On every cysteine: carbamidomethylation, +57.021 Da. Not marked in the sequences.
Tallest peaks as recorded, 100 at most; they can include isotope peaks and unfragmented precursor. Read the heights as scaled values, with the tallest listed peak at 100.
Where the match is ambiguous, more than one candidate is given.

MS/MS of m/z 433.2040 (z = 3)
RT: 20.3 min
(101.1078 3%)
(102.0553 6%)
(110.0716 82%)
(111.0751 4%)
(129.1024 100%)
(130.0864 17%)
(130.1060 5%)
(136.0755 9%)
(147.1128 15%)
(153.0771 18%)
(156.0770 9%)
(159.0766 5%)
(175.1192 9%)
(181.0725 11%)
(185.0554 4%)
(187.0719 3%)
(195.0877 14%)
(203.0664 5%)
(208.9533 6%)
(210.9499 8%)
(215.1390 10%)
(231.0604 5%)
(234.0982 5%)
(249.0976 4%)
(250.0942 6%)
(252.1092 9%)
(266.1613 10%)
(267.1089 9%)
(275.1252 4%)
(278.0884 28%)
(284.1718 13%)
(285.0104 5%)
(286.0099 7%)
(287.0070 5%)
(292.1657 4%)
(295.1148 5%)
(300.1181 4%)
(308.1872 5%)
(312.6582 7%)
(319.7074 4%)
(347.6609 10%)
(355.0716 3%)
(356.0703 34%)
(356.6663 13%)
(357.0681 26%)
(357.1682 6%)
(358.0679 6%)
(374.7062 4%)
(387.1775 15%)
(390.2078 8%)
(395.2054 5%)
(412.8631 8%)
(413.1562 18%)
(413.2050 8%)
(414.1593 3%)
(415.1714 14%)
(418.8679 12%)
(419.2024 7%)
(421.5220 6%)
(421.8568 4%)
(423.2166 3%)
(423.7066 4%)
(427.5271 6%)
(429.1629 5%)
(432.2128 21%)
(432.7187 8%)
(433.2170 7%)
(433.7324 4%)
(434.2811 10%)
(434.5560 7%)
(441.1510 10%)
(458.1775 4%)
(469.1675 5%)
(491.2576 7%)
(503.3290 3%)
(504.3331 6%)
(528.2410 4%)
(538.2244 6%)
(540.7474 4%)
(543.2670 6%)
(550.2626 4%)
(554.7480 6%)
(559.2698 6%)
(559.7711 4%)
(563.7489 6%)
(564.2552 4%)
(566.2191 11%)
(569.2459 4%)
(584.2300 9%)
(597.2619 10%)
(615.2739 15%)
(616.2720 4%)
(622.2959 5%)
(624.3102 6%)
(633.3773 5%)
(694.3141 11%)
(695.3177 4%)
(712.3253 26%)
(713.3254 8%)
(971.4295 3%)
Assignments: 101.1078 imm(K), 102.0553 imm(E), 110.0716 imm(H), 111.0751 imm(H) M+1, 129.1024 y1-18, 130.0864 y1-17, 130.1060 y1-18 M+1, 136.0755 imm(Y), 147.1128 y1, 153.0771 a1, 181.0725 b1, 266.1613 y2-18, 284.1718 y2, 295.1148 b3, 300.1181 int PSD, 347.6609 y6-18^2+, 356.6663 y6^2+, 357.1682 y6^2+ M+1, 395.2054 y3-18, 427.5271 precursor-17^3+, 429.1629 int PSDE, 458.1775 b4, 469.1675 int SDEH, 528.2410 y4, 550.2626 y10-18^2+, 559.2698 y10^2+, 559.7711 y10^2+ M+1, 566.2191 int PSDEH, 569.2459 b5-17, 597.2619 y5-18, 615.2739 y5, 616.2720 y5 M+1, 694.3141 y6-18, 695.3177 y6-18 M+1, 712.3253 y6, 713.3254 y6 M+1
Proposed peptides: {"[+43.0058]-HGGYKPSDEHK": "high, 99%"}
Modifications: carbamylation on the N-terminus; Formula: C55H80N18O19; Calculated monoisotopic mass: 1296.5847 Da; Precursor error: +4.2 ppm; Intensity explained: 48%; Bonds covered: 8 of 10; Neutral mass: 1296.590 Da; Residues whose order the peaks leave open: D8-E9

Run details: This sample is of Homo sapiens origin. Conditions of this sample: material: cell line; strain: KURAMOCHI. Proteins were subjected to digestion with trypsin. Fragmentation technique: HCD.